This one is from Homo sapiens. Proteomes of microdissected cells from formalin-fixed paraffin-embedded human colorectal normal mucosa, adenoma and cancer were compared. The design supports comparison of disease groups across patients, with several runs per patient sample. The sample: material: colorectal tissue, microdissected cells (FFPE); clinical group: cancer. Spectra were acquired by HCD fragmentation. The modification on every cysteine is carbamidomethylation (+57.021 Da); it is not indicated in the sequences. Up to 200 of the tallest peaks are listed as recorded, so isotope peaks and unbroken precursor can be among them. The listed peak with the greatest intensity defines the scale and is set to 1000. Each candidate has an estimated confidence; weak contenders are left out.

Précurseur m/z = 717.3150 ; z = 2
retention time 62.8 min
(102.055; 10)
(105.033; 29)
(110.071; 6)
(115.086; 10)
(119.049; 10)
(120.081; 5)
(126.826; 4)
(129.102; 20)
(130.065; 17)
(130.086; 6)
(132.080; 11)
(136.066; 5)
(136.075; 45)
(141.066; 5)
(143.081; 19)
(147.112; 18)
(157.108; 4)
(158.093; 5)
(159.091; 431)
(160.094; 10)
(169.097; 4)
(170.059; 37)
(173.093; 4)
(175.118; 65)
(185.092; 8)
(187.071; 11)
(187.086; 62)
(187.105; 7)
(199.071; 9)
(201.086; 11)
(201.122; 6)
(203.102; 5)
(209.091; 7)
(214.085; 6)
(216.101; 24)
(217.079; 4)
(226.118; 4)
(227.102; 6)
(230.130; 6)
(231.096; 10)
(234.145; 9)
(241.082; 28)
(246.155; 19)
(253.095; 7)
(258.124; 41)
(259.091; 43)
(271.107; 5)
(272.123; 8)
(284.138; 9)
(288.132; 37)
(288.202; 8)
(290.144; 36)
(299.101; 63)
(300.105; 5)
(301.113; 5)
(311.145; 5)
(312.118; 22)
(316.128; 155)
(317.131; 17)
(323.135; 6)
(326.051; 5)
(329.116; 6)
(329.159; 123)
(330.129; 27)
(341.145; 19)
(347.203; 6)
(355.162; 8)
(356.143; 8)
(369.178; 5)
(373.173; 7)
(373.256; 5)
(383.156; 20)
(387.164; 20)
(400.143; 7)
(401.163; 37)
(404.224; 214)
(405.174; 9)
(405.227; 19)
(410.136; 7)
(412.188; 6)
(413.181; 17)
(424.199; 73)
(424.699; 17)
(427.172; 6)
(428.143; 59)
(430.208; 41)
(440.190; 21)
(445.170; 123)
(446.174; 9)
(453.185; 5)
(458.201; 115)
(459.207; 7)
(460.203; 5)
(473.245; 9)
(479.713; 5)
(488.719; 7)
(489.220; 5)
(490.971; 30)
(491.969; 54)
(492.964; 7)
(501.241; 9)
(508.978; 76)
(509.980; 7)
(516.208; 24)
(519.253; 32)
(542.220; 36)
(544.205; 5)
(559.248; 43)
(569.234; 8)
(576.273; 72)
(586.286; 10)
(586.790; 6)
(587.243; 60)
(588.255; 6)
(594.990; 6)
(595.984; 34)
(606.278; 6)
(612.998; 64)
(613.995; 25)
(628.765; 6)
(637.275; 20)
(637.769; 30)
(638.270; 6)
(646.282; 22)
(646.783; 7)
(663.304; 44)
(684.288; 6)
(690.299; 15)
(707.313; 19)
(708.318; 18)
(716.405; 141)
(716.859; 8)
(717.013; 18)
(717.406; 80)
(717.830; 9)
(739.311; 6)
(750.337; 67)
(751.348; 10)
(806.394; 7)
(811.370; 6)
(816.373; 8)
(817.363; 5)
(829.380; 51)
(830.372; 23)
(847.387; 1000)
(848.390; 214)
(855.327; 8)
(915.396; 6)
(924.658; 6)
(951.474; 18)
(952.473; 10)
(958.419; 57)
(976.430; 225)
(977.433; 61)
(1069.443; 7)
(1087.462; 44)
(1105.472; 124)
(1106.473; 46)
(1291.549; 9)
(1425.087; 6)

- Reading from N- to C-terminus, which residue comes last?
  R = arginine.

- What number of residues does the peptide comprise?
  14 residues.

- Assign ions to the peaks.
  102.055 = Imm-E, 115.086 = a_2, 143.081 = b_2, 157.108 = y_1-H2O, 158.093 = y_1-NH3, 159.091 = Imm-W, 160.094 = Imm-W isotope, 173.093 = TA internal, 175.118 = y_1, 185.092 = PS internal, 209.091 = EP-H2O internal, 227.102 = EP internal, 230.130 = AW-CO internal, 231.096 = EE-CO internal, 241.082 = EE-H2O internal, 246.155 = y_2, 258.124 = AW internal, 259.091 = EE internal, 272.123 = PSS internal, 288.132 = WE-CO internal, 311.145 = b_3-H2O, 316.128 = WE internal, 317.131 = WE internal isotope, 329.159 = b_3, 347.203 = y_3, 356.143 = EEP internal, 387.164 = AWE internal, 401.163 = EPSS internal, 404.224 = y_4, 405.227 = y_4 isotope, 424.199 = y_9++, 424.699 = y_9++ isotope, 430.208 = a_4, 440.190 = b_4-H2O, 445.170 = WEE internal, 446.174 = WEE internal isotope, 458.201 = b_4, 459.207 = b_4 isotope, 479.713 = y_10-H2O++, 488.719 = y_10++, 489.220 = y_10++ isotope, 501.241 = y_5-H2O, 516.208 = AWEE internal, 519.253 = y_5, 542.220 = WEEP internal, 559.248 = y_6-NH3, 569.234 = b_5-H2O, 576.273 = y_6, 587.243 = b_5, 637.275 = y_12-H2O++, 637.769 = y_12-NH3++, 638.270 = y_12-NH3++ isotope, 646.282 = y_12++, 646.783 = y_12++ isotope, 663.304 = y_7, 750.337 = y_8, 829.380 = y_9-H2O, 847.387 = y_9, 848.390 = y_9 isotope, 958.419 = y_10-H2O, 976.430 = y_10, 977.433 = y_10 isotope, 1087.462 = y_11-H2O, 1105.472 = y_11, 1106.473 = y_11 isotope, 1291.549 = y_12

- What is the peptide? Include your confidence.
  * AAWEEPSSGN[+0.9840]GTAR | confident

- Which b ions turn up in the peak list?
  b2, b3, b4 and b5.

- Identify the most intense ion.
  Ion: y_9. m/z: 847.387. Corresponds to the last 9 residues (PSSGNGTAR), charge 1+.

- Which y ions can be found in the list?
  y1, y2, y3, y4, y5, y6, y7, y8, y9, y10, y11 and y12.